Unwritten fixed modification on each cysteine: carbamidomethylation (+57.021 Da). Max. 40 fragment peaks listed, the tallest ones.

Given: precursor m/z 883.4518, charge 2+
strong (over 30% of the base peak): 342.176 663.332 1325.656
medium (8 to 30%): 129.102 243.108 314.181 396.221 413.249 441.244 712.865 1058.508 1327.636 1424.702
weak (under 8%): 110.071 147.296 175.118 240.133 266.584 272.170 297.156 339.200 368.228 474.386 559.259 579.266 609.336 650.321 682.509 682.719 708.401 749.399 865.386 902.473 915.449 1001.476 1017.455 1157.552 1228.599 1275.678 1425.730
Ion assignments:
m/z 175.118: y1
m/z 272.170: y2
m/z 650.321: y6
m/z 749.399: y7
m/z 1001.476: y9
m/z 1058.508: y10
m/z 1157.552: y11
m/z 1228.599: y12
m/z 1325.656: y13
m/z 663.332: y13++
m/z 1424.702: y14
m/z 712.865: y14++
m/z 243.108: b4
m/z 342.176: b5
m/z 441.244: b6
m/z 609.336: b8
m/z 708.401: b9
m/z 902.473: b11
m/z 314.181: a5
m/z 413.249: a6
m/z 110.071: imm H
Rank 1: GGAGVVPAVGHDVGGYTPR
Confidence in the match: very strong
Theoretical neutral mass: 1764.8907 Da | Error: -1.0 ppm | Share of listed intensity explained: 79% | Bond coverage: 12 of 18 | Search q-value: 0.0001

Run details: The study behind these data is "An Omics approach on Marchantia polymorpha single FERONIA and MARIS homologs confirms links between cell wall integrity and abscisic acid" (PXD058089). This one is from Marchantia polymorpha. The sample: run type: fraction series; material: thallus with rhizoids; pooled conditions: Tak-1, Tak-2, Mpfer-1, Mpmri-1; extract: strong cation exchange fractionation; fraction: SCX fraction 7. The enzyme used for digestion was trypsin. Precursors were fragmented using HCD; instrument: Q Exactive Plus.